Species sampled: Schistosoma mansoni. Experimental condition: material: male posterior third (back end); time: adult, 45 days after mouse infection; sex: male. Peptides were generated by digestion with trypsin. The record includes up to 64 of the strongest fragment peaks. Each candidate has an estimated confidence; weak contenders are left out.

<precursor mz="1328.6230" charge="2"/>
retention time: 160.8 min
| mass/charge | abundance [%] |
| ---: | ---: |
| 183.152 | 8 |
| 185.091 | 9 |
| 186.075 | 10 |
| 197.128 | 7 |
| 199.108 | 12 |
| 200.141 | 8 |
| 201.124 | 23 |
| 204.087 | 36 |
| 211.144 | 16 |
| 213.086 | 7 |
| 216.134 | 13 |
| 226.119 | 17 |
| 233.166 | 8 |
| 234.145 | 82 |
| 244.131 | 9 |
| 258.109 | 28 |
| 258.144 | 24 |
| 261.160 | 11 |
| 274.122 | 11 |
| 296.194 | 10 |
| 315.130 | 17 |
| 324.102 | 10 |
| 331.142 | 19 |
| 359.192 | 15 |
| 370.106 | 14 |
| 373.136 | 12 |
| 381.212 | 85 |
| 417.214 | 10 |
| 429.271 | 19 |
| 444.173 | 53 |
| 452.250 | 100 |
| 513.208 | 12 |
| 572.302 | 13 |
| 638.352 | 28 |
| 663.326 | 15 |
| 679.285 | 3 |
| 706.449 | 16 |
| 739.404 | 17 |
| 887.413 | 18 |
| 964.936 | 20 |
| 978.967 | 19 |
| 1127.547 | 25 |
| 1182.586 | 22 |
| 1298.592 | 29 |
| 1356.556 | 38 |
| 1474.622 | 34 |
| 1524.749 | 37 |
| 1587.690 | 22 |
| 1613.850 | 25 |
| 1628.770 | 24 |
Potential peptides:
1. ADQEIGM(+15.99)FSHDNIIC(+57.02)GITSVAFSK (probable)
PTMs: oxidation on M7 and carbamidomethylation on C15
Elemental formula: C114H178N30O39S2
Theoretical neutral mass: 2655.2309 Da
Backbone bonds with an ion: 10 of 23
Protein: Guanine nucleotide-binding protein subunit beta (A0A3Q0KC86)
Location: 256-279
Order taken from the database: A1-Q3, I5-H10, D11-I13, C15-I17, S19-V20, S23-K24
Annotation: 452.250 (y4) | 381.212 (y3) | 234.145 (y2) | 444.173 (b4) | 1524.749 (y14) | 1474.622 (b13) | 638.352 (y6) | 258.109 (int(QE)) | 258.144 (int(SVA)) | 1587.690 (b14) | 331.142 (int(IC(+57.02)G)) | 739.404 (y7) | 315.130 (b3) | 359.192 (int(GITS)) | 216.134 (y2-H2O) | 373.136 (int(DQE)) | 274.122 (int(IC(+57.02)))